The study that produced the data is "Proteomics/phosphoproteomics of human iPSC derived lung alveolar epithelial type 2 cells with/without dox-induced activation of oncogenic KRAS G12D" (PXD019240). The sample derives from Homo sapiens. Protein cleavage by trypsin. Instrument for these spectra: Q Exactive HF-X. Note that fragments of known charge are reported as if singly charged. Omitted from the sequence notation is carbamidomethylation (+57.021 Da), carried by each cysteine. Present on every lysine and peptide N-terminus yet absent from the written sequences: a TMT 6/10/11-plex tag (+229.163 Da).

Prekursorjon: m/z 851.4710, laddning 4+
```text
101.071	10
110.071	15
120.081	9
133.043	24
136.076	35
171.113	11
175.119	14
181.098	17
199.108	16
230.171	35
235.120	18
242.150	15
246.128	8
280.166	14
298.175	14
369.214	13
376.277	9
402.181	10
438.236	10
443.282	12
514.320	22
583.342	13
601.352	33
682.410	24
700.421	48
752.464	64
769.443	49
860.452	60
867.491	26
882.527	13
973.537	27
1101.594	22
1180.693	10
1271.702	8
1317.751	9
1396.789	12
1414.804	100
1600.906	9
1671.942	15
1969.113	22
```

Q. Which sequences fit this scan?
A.
- NVASVCLQIGYPTVASVPHSIIN[Deamidated]GYKR [firm]

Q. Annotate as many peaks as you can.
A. 175.119 y1, 752.464 y4, 867.491 y5, 1180.693 y8, 1317.751 y9, 1414.804 y10, 1600.906 y12, 1671.942 y13, 1969.113 y16, 443.282 b2, 514.320 b3, 601.352 b4, 700.421 b5, 860.452 b6, 973.537 b7, 1101.594 b8, 1271.702 b10, 1396.789 y10-H2O, 583.342 b4-H2O, 682.410 b5-H2O, 171.113 int(VA), 181.098 int(PT-H2O), 199.108 int(PT), 235.120 int(PH), 242.150 int(LQ), 280.166 int(PTV-H2O), 298.175 int(PTV), 369.214 int(PTVA), 402.181 int(CLQ), 101.071 immonium Q, 110.071 immonium H, 133.043 immonium C(cam), 136.076 immonium Y, 230.171 cleaved tag

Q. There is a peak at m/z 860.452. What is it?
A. It is b6 at m/z 860.452: the first 6 residues (NVASVC), charge 1+.

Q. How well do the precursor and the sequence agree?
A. The m/z should be 851.4707 in theory, so the error is +0.4 ppm.

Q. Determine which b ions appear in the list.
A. b2, b3, b4, b5, b6, b7, b8 and b10.